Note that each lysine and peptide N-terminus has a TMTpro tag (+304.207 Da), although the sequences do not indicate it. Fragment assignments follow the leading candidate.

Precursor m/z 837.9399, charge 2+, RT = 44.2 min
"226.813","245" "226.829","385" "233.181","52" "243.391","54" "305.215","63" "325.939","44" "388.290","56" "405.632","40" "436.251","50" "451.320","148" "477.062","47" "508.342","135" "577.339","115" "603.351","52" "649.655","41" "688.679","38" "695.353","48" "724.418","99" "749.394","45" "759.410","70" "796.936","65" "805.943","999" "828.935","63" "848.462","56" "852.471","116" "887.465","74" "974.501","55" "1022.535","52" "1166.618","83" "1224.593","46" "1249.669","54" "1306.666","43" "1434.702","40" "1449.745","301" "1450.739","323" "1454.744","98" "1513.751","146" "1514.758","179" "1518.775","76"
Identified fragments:
ion	m/z
cleaved tag	305.215
y1+	451.320
y2+	508.342
b3+	695.353
y4+	724.418
b4-CH4SO+	759.410
p-CH4SO++	805.943
p-H2O++	828.935
y5+	852.471
b5-CH4SO+	887.465
b6-CH4SO+	974.501
y7+	1166.618
Possible peptides:
1) GM[Oxidation]WQQSEGK (fairly confident, 90%)
Calculated mass: 1673.8692 Da; Backbone bonds with an ion: 6 of 8; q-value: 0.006; Measured neutral mass: 1673.865 Da; Order not shown by the fragments: G1-M2, S6-E7

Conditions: Proteins were cut into peptides with trypsin. The instrument was Orbitrap Fusion Lumos.